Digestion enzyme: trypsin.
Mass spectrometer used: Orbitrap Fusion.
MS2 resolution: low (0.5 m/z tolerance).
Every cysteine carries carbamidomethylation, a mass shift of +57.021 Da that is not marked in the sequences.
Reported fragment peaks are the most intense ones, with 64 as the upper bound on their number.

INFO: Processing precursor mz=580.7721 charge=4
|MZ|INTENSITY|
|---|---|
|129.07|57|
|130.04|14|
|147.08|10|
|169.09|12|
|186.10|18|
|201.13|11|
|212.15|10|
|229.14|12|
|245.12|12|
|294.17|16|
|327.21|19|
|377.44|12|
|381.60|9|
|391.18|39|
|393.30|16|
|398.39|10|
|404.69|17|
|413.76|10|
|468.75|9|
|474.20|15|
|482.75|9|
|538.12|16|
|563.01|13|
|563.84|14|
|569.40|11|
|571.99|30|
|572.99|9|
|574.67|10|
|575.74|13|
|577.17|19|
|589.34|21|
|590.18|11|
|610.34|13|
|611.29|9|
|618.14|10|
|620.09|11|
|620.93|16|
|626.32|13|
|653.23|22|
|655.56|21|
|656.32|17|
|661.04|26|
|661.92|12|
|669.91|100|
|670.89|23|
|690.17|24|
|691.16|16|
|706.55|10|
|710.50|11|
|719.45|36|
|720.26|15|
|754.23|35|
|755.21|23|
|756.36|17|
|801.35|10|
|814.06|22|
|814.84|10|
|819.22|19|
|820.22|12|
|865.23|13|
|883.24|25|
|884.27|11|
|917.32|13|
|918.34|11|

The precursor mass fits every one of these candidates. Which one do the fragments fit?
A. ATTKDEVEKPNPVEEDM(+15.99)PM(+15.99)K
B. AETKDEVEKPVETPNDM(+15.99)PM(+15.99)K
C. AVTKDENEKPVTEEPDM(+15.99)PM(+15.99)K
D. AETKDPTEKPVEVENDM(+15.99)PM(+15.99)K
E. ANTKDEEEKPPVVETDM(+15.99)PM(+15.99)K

E, which is ANTKDEEEKPPVVETDM(+15.99)PM(+15.99)K.

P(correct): 0.99
Assignments: 129.07 y1-H2O; 147.08 y1; 169.09 b2-NH3; 186.10 b2; 294.17 y2; 327.21 y5(2+); 391.18 y3; 538.12 y4; 571.99 b10(2+); 653.23 y5; 669.91 b12(2+); 710.50 b13-H2O(2+); 719.45 b13(2+); 754.23 y6; 883.24 y7; 884.27 y7 13C; 917.32 b8